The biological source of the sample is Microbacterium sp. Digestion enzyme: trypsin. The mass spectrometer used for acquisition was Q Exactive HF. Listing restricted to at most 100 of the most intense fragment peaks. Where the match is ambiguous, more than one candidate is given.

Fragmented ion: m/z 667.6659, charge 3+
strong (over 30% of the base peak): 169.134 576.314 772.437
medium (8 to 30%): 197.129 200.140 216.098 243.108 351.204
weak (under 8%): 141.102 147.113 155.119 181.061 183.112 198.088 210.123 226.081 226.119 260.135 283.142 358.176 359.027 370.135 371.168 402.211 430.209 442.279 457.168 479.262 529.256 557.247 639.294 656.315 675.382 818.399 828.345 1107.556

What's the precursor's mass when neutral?
It comes to 1999.976 Da, via (m/z − 1.00728) × 3.

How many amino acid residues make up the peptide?
Residue count: 19.

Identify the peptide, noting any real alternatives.
GANQWVGDSQSVPVPQGFK
Posterior probability: 99%

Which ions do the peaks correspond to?
147.113 y1; 169.134 int(VP-CO); 197.129 int(VP); 198.088 int(SQ-H2O); 216.098 int(SQ); 226.081 b3-NH3; 226.119 int(PQ); 243.108 b3; 283.142 int(PQG); 351.204 y3; 371.168 b4; 430.209 int(PQGF); 479.262 y4; 529.256 a5; 557.247 b5; 576.314 y5; 639.294 b6-NH3; 656.315 b6; 675.382 y6; 772.437 y7

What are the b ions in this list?
b3, b4, b5 and b6.

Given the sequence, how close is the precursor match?
Calculated m/z 667.6657 implies an error of +0.3 ppm.

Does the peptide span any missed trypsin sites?
No, none.